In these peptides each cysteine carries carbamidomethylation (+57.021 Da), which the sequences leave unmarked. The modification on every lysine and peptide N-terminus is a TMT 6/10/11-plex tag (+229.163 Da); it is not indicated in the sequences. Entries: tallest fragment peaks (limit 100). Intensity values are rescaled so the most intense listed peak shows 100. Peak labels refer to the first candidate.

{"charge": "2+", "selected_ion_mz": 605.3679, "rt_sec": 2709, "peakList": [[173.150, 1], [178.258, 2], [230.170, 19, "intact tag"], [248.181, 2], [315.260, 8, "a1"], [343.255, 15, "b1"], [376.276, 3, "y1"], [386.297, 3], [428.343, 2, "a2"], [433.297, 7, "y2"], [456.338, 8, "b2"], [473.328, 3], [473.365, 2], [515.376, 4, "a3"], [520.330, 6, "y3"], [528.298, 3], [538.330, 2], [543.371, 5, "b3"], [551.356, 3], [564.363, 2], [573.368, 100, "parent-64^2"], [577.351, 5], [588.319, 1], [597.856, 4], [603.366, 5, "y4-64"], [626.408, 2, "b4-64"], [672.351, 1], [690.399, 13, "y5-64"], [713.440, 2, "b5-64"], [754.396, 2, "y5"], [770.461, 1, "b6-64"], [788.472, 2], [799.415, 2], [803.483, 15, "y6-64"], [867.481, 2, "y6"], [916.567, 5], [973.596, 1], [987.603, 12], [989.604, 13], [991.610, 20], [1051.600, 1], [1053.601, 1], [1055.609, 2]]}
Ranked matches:
1) LLSM[Oxidation]SGK (confidence 0.99)
Precursor mass error: +0.7 ppm
Matched intensity: 70%
Bonds covered: 6 of 6

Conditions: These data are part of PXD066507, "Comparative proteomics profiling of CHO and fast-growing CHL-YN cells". Sample: Cricetulus griseus. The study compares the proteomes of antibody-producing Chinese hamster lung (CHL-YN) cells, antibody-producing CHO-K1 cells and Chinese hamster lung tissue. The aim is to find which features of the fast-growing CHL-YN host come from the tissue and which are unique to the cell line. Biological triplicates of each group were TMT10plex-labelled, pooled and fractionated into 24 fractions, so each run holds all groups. Sample conditions: tmt channels: CHO-K1-IgG cells, CHL-YN-IgG cells, lung tissue (triplicates); fraction: 23. Peptides were generated by digestion with trypsin. Peptides were fragmented with HCD and the spectra were recorded on Orbitrap Fusion Lumos.